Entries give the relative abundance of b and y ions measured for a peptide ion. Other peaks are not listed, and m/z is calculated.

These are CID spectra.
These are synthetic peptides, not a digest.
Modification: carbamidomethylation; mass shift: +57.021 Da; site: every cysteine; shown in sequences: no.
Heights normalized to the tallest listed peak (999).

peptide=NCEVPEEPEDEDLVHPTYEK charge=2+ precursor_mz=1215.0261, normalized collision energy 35
* 1926.8604 ... 999 (y16)
* 963.9338 ... 843 (y16(2+))
* 1571.7224 ... 710 (y13)
* 637.3192 ... 422 (y5)
* 774.3781 ... 300 (y6)
* 1792.7330 ... 278 (b15)
* 1013.4680 ... 233 (y17(2+))
* 503.1919 ... 222 (b4)
* 404.1234 ... 211 (b3)
* 1230.6001 ... 178 (y10)
* 986.5306 ... 166 (y8)
* 858.3298 ... 155 (b7)
* 1655.6741 ... 144 (b14)
* 1700.7650 ... 100 (y14)
* 955.3826 ... 89 (b8)
* 1345.6271 ... 78 (y11)
* 873.4465 ... 67 (y7)
* 1101.5575 ... 67 (y9)
* 1443.5216 ... 67 (b12)
* 1199.4521 ... 55 (b10)
* 540.2664 ... 44 (y4)
* 1141.9734 ... 44 (b19(2+))
* 439.2187 ... 33 (y3)
* 1077.4520 ... 33 (b18(2+))
* 1084.4252 ... 33 (b9)
* 1158.0046 ... 33 (y19(2+))
* 1556.6057 ... 33 (b13)
* 729.2872 ... 22 (b6)
* 786.3648 ... 22 (y13(2+))
* 850.8861 ... 22 (y14(2+))
* 1328.4948 ... 22 (b11)
* 1829.8076 ... 22 (y15)

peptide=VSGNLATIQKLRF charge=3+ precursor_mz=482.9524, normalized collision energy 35
* 674.3908 ... 999 (y12(2+))
* 630.8748 ... 559 (y11(2+))
* 641.3855 ... 200 (b12(2+))
* 471.2562 ... 130 (b5)
* 545.3426 ... 70 (y9(2+))
* 187.1077 ... 50 (b2)
* 453.2820 ... 50 (y7(2+))
* 602.3641 ... 50 (y10(2+))
* 166.0863 ... 30 (y1)
* 488.8005 ... 30 (y8(2+))
* 346.2161 ... 20 (y5(2+))
* 402.7581 ... 20 (y6(2+))
* 563.3664 ... 20 (y4)
* 435.2714 ... 10 (y3)

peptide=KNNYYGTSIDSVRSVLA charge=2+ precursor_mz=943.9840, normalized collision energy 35
* 1204.6532 ... 999 (y12)
* 731.4410 ... 909 (y7)
* 1367.7166 ... 659 (y13)
* 1156.5270 ... 549 (b10)
* 899.4601 ... 539 (b16(2+))
* 1046.5841 ... 410 (y10)
* 846.4680 ... 360 (y8)
* 842.9181 ... 340 (b15(2+))
* 1147.6317 ... 230 (y11)
* 545.3406 ... 180 (y5)
* 1644.8228 ... 180 (y15)
* 959.5520 ... 150 (y9)
* 1530.7799 ... 150 (y14)
* 1758.8657 ... 140 (y16)
* 841.3839 ... 130 (b7)
* 683.3148 ... 120 (b5)
* 793.3839 ... 90 (b14(2+))
* 879.9365 ... 90 (y16(2+))
* 1041.5000 ... 90 (b9)
* 644.4090 ... 80 (y6)
* 740.3362 ... 80 (b6)
* 749.8679 ... 80 (b13(2+))
* 1342.6273 ... 70 (b12)
* 520.2514 ... 60 (b4)
* 928.4159 ... 60 (b8)
* 357.1881 ... 30 (b3)
* 521.2536 ... 30 (b9(2+))
* 684.3619 ... 30 (y13(2+))
* 765.8936 ... 30 (y14(2+))
* 822.9150 ... 30 (y15(2+))
* 423.7376 ... 20 (y8(2+))
* 578.7671 ... 20 (b10(2+))
* 622.2831 ... 20 (b11(2+))
* 671.8173 ... 20 (b12(2+))
* 1243.5590 ... 20 (b11)
* 389.2395 ... 10 (y4)
* 480.2797 ... 10 (y9(2+))
* 574.3195 ... 10 (y11(2+))
* 602.8303 ... 10 (y12(2+))
* 1498.7285 ... 10 (b13)

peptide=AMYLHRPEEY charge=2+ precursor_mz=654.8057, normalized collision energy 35
* 830.3792 ... 999 (y6)
* 693.3203 ... 579 (y5)
* 553.7669 ... 529 (y8(2+))
* 564.2687 ... 480 (b9(2+))
* 772.3923 ... 460 (b6)
* 943.4632 ... 310 (y7)
* 537.2191 ... 300 (y4)
* 366.1482 ... 250 (b3)
* 616.2912 ... 210 (b5)
* 415.6932 ... 190 (y6(2+))
* 1106.5265 ... 170 (y8)
* 472.2352 ... 140 (y7(2+))
* 619.2872 ... 130 (y9(2+))
* 499.7475 ... 100 (b8(2+))
* 203.0849 ... 40 (b2)
* 479.2323 ... 40 (b4)
* 998.4877 ... 40 (b8)
* 311.1237 ... 20 (y2)
* 1127.5303 ... 20 (b9)

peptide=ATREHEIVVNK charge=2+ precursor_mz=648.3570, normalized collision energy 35
* 1035.5582 ... 999 (b9)
* 936.4897 ... 973 (b8)
* 468.7485 ... 781 (b8(2+))
* 518.2827 ... 461 (b9(2+))
* 837.4213 ... 461 (b7)
* 575.3042 ... 397 (b10(2+))
* 419.2143 ... 371 (b7(2+))
* 724.3373 ... 307 (b6)
* 459.2926 ... 269 (y4)
* 261.1557 ... 256 (y2)
* 360.2242 ... 256 (y3)
* 572.3766 ... 192 (y5)
* 595.2947 ... 192 (b5)
* 838.4781 ... 192 (y7)
* 1149.6011 ... 192 (b10)
* 362.6723 ... 154 (b6(2+))
* 562.3146 ... 64 (y9(2+))
* 701.4192 ... 64 (y6)
* 458.2358 ... 51 (b4)
* 612.8384 ... 51 (y10(2+))
* 329.1932 ... 38 (b3)
* 967.5208 ... 26 (y8)

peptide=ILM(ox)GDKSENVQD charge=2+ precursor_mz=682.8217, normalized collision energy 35
* 616.3030 ... 999 (b11(2+))
* 1103.5402 ... 549 (b10)
* 552.2737 ... 180 (b10(2+))
* 262.1034 ... 140 (y2)
* 569.7377 ... 120 (y10(2+))
* 502.7395 ... 110 (b9(2+))
* 674.3542 ... 110 (b6)
* 1004.4717 ... 110 (b9)
* 991.4327 ... 100 (y9)
* 890.4288 ... 80 (b8)
* 1138.4681 ... 70 (y10)
* 546.2592 ... 40 (b5)
* 626.2797 ... 40 (y11(2+))
* 227.1754 ... 30 (b2)
* 361.1718 ... 30 (y3)
* 374.2108 ... 30 (b3)
* 475.2147 ... 30 (y4)
* 819.3843 ... 30 (y7)
* 761.3862 ... 20 (b7)
* 604.2573 ... 10 (y5)
* 934.4113 ... 10 (y8)

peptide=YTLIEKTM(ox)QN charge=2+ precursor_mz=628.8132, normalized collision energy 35
* 766.3400 ... 999 (y6)
* 879.4241 ... 460 (y7)
* 992.5081 ... 350 (y8)
* 620.3290 ... 330 (b5)
* 496.7577 ... 210 (y8(2+))
* 562.7864 ... 210 (b9(2+))
* 491.2864 ... 200 (b4)
* 637.2974 ... 190 (y5)
* 996.5070 ... 190 (b8)
* 265.1183 ... 100 (b2)
* 378.2024 ... 100 (b3)
* 748.4240 ... 90 (b6)
* 1124.5657 ... 90 (b9)
* 498.7572 ... 80 (b8(2+))
* 509.2024 ... 80 (y4)
* 849.4716 ... 60 (b7)
* 408.1548 ... 50 (y3)
* 440.2157 ... 50 (y7(2+))
* 547.2816 ... 50 (y9(2+))
* 261.1194 ... 40 (y2)
* 1093.5558 ... 20 (y9)

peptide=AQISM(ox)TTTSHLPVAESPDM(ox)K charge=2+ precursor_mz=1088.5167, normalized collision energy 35
* 989.4608 ... 999 (y9)
* 1187.5725 ... 809 (b11)
* 1583.7734 ... 380 (b15)
* 1882.8851 ... 380 (b18)
* 593.2599 ... 238 (y5)
* 793.3397 ... 238 (y7)
* 1383.6937 ... 238 (b13)
* 1239.6038 ... 190 (y11)
* 1670.8054 ... 190 (b16)
* 506.2279 ... 143 (y4)
* 932.4268 ... 143 (y17(2+))
* 941.9462 ... 143 (b18(2+))
* 1074.4884 ... 143 (b10)
* 1326.6359 ... 143 (y12)
* 1454.7308 ... 143 (b14)
* 1015.4639 ... 95 (b19(2+))
* 1102.5449 ... 95 (y10)
* 1427.6835 ... 95 (y13)
* 722.3026 ... 48 (y6)
* 937.4295 ... 48 (b9)
* 1528.7312 ... 48 (y14)
* 1629.7788 ... 48 (y15)

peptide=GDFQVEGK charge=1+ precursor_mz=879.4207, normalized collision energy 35
* 707.3723 ... 999 (y6)
* 676.2937 ... 210 (b6)
* 432.2453 ... 180 (y4)
* 547.2511 ... 170 (b5)
* 333.1768 ... 90 (y3)
* 733.3151 ... 80 (b7)
* 448.1827 ... 60 (b4)
* 560.3038 ... 40 (y5)
* 320.1241 ... 20 (b3)
* 822.3992 ... 20 (y7)

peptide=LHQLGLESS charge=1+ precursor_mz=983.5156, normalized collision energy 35
* 791.4410 ... 999 (b7)
* 878.4730 ... 899 (b8)
* 662.3984 ... 440 (b6)
* 733.3727 ... 190 (y7)
* 379.2088 ... 150 (b3)
* 492.2300 ... 110 (y5)
* 549.3143 ... 70 (b5)
* 870.4316 ... 50 (y8)
* 605.3141 ... 40 (y6)

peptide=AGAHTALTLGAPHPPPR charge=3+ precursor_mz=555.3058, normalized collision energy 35
* 466.2773 ... 999 (y4)
* 664.3777 ... 599 (y13(2+))
* 482.7642 ... 440 (b11(2+))
* 599.8200 ... 400 (b13(2+))
* 613.8538 ... 370 (y12(2+))
* 700.3889 ... 340 (y6)
* 350.6981 ... 250 (y6(2+))
* 964.5211 ... 220 (b11)
* 578.3353 ... 200 (y11(2+))
* 521.7933 ... 170 (y10(2+))
* 438.2096 ... 120 (b5)
* 531.2905 ... 120 (b12(2+))
* 414.7274 ... 100 (y8(2+))
* 337.1619 ... 90 (b4)
* 732.9072 ... 90 (y14(2+))
* 369.2245 ... 80 (y3)
* 471.2694 ... 80 (y9(2+))
* 603.3362 ... 80 (y5)
* 828.4475 ... 80 (y8)
* 893.4839 ... 80 (b10)
* 509.2467 ... 70 (b6)
* 447.2456 ... 60 (b10(2+))
* 723.3784 ... 60 (b8)
* 233.6423 ... 50 (y4(2+))
* 302.1717 ... 50 (y5(2+))
* 622.3307 ... 50 (b7)
* 386.2166 ... 40 (y7(2+))
* 836.4625 ... 40 (b9)
* 648.3464 ... 30 (b14(2+))
* 771.4260 ... 30 (y7)
* 272.1717 ... 20 (y2)
* 418.7349 ... 20 (b9(2+))
* 768.4257 ... 20 (y15(2+))
* 175.1190 ... 10 (y1)
* 200.1030 ... 10 (b3)
* 696.8727 ... 10 (b15(2+))
* 1061.5739 ... 10 (b12)

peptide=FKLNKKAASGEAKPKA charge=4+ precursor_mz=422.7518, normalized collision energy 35
* 471.6122 ... 999 (y14(3+))
* 533.6508 ... 480 (b15(3+))
* 587.8326 ... 440 (b11(2+))
* 514.3348 ... 410 (y5)
* 257.6710 ... 330 (y5(2+))
* 465.2562 ... 270 (y10(2+))
* 315.2027 ... 180 (y3)
* 389.2547 ... 140 (b3)
* 529.3036 ... 140 (y11(2+))
* 380.2474 ... 110 (b6(2+))
* 394.2191 ... 90 (y8(2+))
* 276.1707 ... 80 (b2)
* 353.2049 ... 80 (y11(3+))
* 395.9032 ... 80 (y12(3+))
* 392.2242 ... 70 (b11(3+))
* 623.3511 ... 70 (b12(2+))
* 523.3113 ... 60 (b10(2+))
* 490.9524 ... 50 (b14(3+))
* 631.3926 ... 50 (b5)
* 316.2000 ... 40 (b5(2+))
* 349.2100 ... 40 (b10(3+))
* 429.7376 ... 40 (y9(2+))
* 443.2976 ... 40 (y4)
* 494.8005 ... 40 (b9(2+))
* 593.3511 ... 40 (y12(2+))
* 415.7660 ... 30 (b7(2+))
* 433.9175 ... 30 (y13(3+))
* 451.2845 ... 30 (b8(2+))
* 458.6015 ... 30 (b13(3+))
* 700.3988 ... 30 (y7)
* 277.5131 ... 20 (b7(3+))
* 350.7030 ... 20 (y7(2+))
* 415.9032 ... 20 (b12(3+))
* 643.3774 ... 20 (y6)
* 650.3726 ... 20 (y13(2+))
* 687.3986 ... 20 (b13(2+))
* 787.4308 ... 20 (y8)
* 222.1525 ... 10 (y4(2+))
* 330.2028 ... 10 (b9(3+))